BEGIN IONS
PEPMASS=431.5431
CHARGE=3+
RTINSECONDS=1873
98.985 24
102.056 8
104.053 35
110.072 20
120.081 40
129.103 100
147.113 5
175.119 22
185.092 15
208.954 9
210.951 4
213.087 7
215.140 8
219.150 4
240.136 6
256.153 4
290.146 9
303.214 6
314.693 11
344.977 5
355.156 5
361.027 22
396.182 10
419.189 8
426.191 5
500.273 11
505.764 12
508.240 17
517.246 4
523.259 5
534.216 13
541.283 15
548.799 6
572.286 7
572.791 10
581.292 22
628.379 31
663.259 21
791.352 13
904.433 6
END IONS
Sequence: MKEIKEDEDR [99%]
Bond coverage: 9 of 9; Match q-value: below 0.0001; Precursor neutral mass: 1291.607 Da; Order not shown by the fragments: none
Fragment annotation: 104.053 (M immonium); 581.292 (y(9)++); 175.119 (y(1)+); 663.259 (y(5)+); 508.240 (y(8)-H2O++); 791.352 (y(6)+); 534.216 (y(4)+); 500.273 (internal EIKE); 396.182 (y(6)++); 290.146 (y(2)+); 102.056 (E immonium); 419.189 (y(3)+); 572.286 (y(9)-H2O++); 904.433 (y(7)+); 517.246 (y(8)++)

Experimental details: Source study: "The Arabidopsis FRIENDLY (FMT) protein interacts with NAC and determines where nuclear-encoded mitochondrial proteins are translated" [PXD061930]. Sampled organism(s): Arabidopsis thaliana. The sample: material: seedlings; time: 8 days growth, 6 h biotin labelling; medium: liquid medium; extract: streptavidin-purified biotinylated proteins, on-bead trypsin digest. Peptides were generated by digestion with trypsin. The measurements were made on Q Exactive Plus.